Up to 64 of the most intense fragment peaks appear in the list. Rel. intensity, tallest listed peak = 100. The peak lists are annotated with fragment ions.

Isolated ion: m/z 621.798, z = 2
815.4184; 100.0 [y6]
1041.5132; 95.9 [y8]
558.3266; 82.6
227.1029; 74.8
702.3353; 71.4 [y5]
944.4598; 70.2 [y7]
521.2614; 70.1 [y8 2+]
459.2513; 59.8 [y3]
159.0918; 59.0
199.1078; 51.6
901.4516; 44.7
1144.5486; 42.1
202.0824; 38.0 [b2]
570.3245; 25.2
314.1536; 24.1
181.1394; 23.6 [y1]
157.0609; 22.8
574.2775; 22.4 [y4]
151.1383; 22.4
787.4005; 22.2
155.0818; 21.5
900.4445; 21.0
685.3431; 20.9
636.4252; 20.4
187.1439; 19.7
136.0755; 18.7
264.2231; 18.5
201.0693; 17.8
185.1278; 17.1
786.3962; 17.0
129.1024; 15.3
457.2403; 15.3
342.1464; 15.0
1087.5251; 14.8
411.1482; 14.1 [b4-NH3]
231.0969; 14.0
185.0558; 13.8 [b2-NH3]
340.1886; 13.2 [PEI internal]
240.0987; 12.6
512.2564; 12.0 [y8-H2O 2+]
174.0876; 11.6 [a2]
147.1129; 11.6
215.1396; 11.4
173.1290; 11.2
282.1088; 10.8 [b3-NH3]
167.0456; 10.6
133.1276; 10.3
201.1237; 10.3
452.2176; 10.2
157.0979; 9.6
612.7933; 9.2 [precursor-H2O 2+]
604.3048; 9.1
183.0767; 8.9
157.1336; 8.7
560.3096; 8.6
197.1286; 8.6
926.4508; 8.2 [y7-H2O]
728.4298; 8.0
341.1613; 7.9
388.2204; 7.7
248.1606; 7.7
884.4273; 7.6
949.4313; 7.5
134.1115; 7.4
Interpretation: SNPEIQDFMR(+6) (prob. 99%)
PTMs: a heavy SILAC label on R10
Cleavages seen: 7 of 9
Protein match: Beta-hexosaminidase subunit alpha (HEXA, P06865)
Position in protein: 331-340
Measured neutral mass: 1241.581 Da
Residues whose order the peaks leave open: S1-N2, F8-M9

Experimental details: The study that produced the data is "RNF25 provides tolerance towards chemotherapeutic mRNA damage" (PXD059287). The sample was obtained from Homo sapiens. Experimental condition: strain: HAP1; material: cells; dose: 5 µM; time: 4 hours; extract: diGly (ubiquitin remnant) peptide enrichment. The proteins were cleaved with trypsin. Peptides were fragmented with HCD and the spectra were recorded on Q Exactive Plus.